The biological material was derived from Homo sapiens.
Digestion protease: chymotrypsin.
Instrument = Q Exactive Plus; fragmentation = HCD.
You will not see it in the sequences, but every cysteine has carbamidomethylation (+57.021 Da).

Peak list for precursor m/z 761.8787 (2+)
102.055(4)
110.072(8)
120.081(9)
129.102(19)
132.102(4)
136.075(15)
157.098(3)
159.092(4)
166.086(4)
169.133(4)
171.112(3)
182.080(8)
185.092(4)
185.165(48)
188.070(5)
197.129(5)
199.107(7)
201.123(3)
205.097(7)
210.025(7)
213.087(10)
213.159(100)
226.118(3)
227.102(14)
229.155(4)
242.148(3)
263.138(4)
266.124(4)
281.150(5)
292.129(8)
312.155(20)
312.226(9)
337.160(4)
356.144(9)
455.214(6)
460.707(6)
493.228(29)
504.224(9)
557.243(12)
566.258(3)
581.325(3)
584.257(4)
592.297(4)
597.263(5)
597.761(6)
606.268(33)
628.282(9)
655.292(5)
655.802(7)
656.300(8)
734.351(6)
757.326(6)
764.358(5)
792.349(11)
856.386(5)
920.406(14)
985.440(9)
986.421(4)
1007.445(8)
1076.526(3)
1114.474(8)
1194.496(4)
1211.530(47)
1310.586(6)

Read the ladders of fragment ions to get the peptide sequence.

Neutral precursor mass: 1521.743 Da, from m/z 761.8787 at charge 2+.

Beginning at water plus a proton (19.018), read the y ions from the C-terminus:
y1 205.097: +186.079 = W
y2 292.129: +87.032 = S
y4 557.243: +265.114 = possibly H + Q (order not shown)
y5 628.282: +71.039 = A
y6 757.326: +129.044 = E
y7 856.386: +99.060 = V
y8 985.440: +129.054 = E
y9 1114.474: +129.034 = E
y10 1211.530: +97.056 = P
y11 1310.586: +99.056 = V
Delta mass, final y ion to intact peptide (MH+): 212.16 = possibly L/I + V (order not shown)

Beginning at a proton (1.007), read the b ions from the N-terminus:
b2 213.159: +212.152 = possibly L/I + V (order not shown)
b3 312.226: +99.067 = V

That gives [gap 212.152]VPEEVEA[gap 265.114]SW; these steps do not settle the rest.

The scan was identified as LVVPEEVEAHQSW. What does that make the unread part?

212.152: LV, 212.152 by calculation
265.114: HQ, 265.117 by calculation
Whole peptide: calculated 1521.746 Da, measured 1521.743.

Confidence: high
Peaks accounted for: 205.10 [y1], 292.13 [y2], 557.24 [y4], 628.28 [y5], 757.33 [y6], 856.39 [y7], 985.44 [y8], 493.23 [y8 2+], 1114.47 [y9], 1211.53 [y10], 606.27 [y10 2+], 1310.59 [y11], 655.80 [y11 2+], 213.16 [b2], 312.23 [b3], 1194.50 [y10-NH3], 597.26 [y10-H2O 2+], 597.76 [y10-NH3 2+], 185.17 [a2], 169.13 [int. VP-CO], 197.13 [int. VP], 199.11 [int. PE-CO], 227.10 [int. PE], 266.12 [int. HQ], 337.16 [int. AHQ], 356.14 [int. PEE], 455.21 [int. VPEE], 584.26 [int. PEEVE], 655.29 [int. PEEVEA], 102.06 [imm. E], 110.07 [imm. H], 159.09 [imm. W], 656.30 [y11 2+ M+1]